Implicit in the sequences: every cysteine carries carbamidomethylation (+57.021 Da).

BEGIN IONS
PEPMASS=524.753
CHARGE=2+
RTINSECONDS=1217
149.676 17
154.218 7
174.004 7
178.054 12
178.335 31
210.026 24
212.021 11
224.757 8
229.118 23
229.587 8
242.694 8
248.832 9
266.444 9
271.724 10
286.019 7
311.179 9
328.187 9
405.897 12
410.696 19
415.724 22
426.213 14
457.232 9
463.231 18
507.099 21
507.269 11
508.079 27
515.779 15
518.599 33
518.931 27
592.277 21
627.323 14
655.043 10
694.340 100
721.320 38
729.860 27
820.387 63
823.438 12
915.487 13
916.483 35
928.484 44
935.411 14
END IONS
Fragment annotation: 463.23 [y4], 592.28 [y5], 721.32 [y6], 820.39 [y7], 410.70 [y7^2], 935.41 [y8], 229.12 [b2], 328.19 [b3], 457.23 [b4]
Proposed sequence: IDVEEMNAK 0.99
PTMs: none
Theoretical neutral mass: 1047.4907 Da
Source protein: Probable cell division protein WhiA (whiA, A0A5P6T6Q7)
Precursor neutral mass: 1047.491 Da
Order not fixed by the main ion series: M6-K9

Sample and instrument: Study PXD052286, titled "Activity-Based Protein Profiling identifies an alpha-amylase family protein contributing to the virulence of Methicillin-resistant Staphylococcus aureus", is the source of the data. organism=Staphylococcus aureus. Conditions of this sample: strain: USA300 JE2; material: cells; medium: tryptic soy agar with 100 mM MgCl2; time: 24 h growth; extract: streptavidin enrichment of probe-labelled proteins. Digestion of the proteins employed trypsin. The instrument was LTQ Orbitrap, and the fragmentation method was CID.